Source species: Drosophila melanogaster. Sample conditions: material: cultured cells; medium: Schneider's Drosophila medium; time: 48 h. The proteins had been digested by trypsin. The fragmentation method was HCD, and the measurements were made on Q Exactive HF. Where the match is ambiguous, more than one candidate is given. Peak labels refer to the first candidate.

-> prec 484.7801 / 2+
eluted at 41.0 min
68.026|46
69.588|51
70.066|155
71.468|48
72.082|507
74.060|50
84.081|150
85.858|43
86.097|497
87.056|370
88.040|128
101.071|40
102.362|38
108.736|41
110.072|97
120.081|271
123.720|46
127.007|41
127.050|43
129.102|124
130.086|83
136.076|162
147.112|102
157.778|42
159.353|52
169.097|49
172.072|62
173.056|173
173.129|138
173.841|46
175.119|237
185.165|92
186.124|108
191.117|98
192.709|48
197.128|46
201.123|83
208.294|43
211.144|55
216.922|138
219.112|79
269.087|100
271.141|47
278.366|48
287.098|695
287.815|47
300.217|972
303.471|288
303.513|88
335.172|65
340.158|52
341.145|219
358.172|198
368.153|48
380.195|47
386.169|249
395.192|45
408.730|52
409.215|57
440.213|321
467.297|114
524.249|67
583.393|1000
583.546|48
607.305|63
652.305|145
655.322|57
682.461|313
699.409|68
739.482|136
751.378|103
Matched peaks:
175.119	y1
583.393	y5
682.461	y6
173.056	b2
287.098	b3
386.169	b4
467.297	y4-NH3
269.087	b3-H2O
368.153	b4-H2O
88.040	a1
358.172	a4
172.072	int GN
197.128	int VP
211.144	int PL
271.141	int GNV
70.066	immonium P
72.082	immonium V
86.097	immonium L/I
87.056	immonium N
Match: DGNVVPLVR (good, 95%)
Elemental formula: C42H73N13O13
Precursor mass error: +0.6 ppm
Explained intensity: 48%
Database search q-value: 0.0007
Taxon: Drosophila melanogaster
Order taken from the database: D1-G2, V5-V8